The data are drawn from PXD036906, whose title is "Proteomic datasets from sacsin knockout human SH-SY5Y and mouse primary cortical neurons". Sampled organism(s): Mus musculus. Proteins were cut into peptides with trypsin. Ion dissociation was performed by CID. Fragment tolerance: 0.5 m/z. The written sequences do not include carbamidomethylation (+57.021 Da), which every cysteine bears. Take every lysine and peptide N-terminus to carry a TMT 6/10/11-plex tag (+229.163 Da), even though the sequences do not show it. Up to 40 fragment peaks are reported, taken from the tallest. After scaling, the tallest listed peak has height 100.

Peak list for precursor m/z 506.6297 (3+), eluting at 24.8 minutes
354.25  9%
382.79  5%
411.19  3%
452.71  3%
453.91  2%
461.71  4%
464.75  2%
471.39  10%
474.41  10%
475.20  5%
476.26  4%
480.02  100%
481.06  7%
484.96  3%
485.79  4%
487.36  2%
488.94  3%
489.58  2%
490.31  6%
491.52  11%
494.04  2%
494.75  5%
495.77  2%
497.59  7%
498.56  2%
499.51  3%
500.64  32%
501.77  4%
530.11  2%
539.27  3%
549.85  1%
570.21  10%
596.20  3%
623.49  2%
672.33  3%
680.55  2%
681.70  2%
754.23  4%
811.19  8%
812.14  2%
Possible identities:
- AAVVHGGTGPPAVR, very high
Chemical formula: C64[13C]4H113N20[15N]O18
Calculated monoisotopic mass: 1516.8677 Da
Error: -0.3 ppm
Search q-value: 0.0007
From protein: E3 ubiquitin-protein ligase DTX4 (Dtx4, Q6PDK8)
Position in protein: 202-215
Organism: Mus musculus
Neutral mass: 1516.867 Da
Order not shown by the fragments: A1-V3, P10-V13
Fragment annotation:
mz,ion
354.25,b5^2+
411.19,b7^2+
461.71,b8^2+
471.39,b3
474.41,y10^2+
490.31,b9^2+
500.64,prec-H2O^3+
539.27,y5
570.21,b4
596.20,y6
672.33,b13^2+
754.23,y8
811.19,y9
812.14,y9 iso1